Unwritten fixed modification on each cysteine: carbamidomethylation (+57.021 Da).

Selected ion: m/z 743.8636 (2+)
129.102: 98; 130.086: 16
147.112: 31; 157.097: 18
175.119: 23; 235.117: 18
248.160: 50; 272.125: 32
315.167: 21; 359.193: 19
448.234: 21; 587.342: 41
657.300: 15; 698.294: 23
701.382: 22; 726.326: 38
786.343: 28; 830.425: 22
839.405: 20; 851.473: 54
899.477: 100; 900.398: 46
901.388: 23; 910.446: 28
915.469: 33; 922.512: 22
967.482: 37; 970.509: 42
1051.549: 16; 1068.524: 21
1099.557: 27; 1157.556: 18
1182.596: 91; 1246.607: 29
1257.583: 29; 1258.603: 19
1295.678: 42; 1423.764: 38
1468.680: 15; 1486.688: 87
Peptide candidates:
1. GVDFTHENPLETK	secure
Monoisotopic mass: 1485.7100 Da | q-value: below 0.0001 | Observed mass: 1485.713 Da
Annotation: 129.10 a2; 130.09 y1-NH3; 147.11 y1; 157.10 b2; 248.16 y2; 272.13 b3; 359.19 y3-H2O; 587.34 y5; 657.30 b6; 701.38 y6; 786.34 b7; 830.43 y7; 967.48 y8; 1068.52 y9

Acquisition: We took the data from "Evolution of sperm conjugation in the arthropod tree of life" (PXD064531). Sample conditions: organism: Cuerna striata; material: spermatostyles (pooled from several males); extract: SDS-PAGE gel slice, in-gel tryptic digest; fraction: gel slice 2. The protein sample was treated with trypsin for digestion. Analysis was carried out on Orbitrap Fusion Lumos.